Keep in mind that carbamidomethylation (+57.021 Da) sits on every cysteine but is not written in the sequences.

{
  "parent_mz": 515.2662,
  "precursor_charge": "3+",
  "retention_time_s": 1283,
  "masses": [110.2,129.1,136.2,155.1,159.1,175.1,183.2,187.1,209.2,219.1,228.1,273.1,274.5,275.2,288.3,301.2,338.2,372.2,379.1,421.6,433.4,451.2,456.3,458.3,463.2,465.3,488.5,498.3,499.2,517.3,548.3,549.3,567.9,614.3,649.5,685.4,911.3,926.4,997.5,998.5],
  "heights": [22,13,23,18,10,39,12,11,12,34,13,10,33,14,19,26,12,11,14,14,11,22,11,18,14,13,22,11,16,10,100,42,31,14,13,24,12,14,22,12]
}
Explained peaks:
548.3 y4
549.3 y4 13C
175.1 y1
219.1 a2
274.5 b4++ or y4++
567.9 y9++
685.4 y5
136.2 imm Y
110.2 imm H
997.5 y8
451.2 y3
499.2 y8++ or b8++
926.4 y7
379.1 y9+++
649.5 y10++
998.5 y8 13C
338.2 y2
433.4 y10+++ or y3-H2O
Peptide: M(ox)VYHALQHPLYR (prob. 0.99)
PTMs: oxidation on M1 | Monoisotopic mass: 1542.7766 Da | Mass error: +0.1 ppm | Share of listed intensity explained: 61% | From protein: Citrate lyase subunit beta (citE, P0A9I1) | Protein's organism: Escherichia coli | Precursor neutral mass: 1542.777 Da | Order not fixed by the main ion series: M1-V2, L6-Q7

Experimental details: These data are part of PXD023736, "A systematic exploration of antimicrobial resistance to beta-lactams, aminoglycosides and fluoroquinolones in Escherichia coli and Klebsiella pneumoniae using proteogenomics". Sample organism: Escherichia coli. Digestion protease: trypsin. The measurements used Orbitrap Fusion Lumos as the mass spectrometer and HCD for fragmentation. Fragment m/z values are accurate only to about 0.5.